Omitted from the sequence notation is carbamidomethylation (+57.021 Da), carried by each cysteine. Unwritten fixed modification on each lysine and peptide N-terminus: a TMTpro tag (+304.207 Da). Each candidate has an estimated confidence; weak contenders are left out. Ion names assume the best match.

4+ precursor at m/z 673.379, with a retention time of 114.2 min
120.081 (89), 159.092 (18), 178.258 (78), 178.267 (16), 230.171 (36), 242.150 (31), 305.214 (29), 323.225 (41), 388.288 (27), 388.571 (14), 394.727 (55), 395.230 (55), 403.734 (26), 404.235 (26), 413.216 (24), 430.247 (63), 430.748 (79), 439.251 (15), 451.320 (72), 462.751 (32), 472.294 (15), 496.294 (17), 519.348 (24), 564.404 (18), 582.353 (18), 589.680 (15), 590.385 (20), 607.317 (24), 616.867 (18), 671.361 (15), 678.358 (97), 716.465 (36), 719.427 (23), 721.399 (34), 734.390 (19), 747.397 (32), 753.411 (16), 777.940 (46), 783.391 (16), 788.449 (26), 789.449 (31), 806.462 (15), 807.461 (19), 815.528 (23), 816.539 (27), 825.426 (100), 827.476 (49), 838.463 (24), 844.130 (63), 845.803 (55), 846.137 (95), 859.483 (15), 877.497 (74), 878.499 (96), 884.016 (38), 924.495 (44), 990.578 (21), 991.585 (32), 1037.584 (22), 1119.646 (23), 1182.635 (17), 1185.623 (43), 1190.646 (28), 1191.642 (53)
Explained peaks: 120.081: immonium F | 305.214: cleaved tag | 388.571: y4 3+ | 451.320: y1 | 582.353: y4 2+ | 589.680: y9 3+ | 607.317: b4 | 678.358: b5 | 721.399: y6 2+ | 777.940: y7 2+ | 825.426: b6 | 827.476: y8 2+ | 884.016: y9 2+ | 924.495: b7 | 1037.584: b8
Peptide candidates:
- GMGGAFVLVLYDEIKK with a calcium ion in place of two protons (+37.947 Da); the site is not settled [0.90]
Measured neutral mass: 2689.487 Da

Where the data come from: The sample under study is from Mus musculus. The sample: material: heart. The protease used was trypsin. Which instrument and fragmentation? Orbitrap Fusion Lumos and HCD.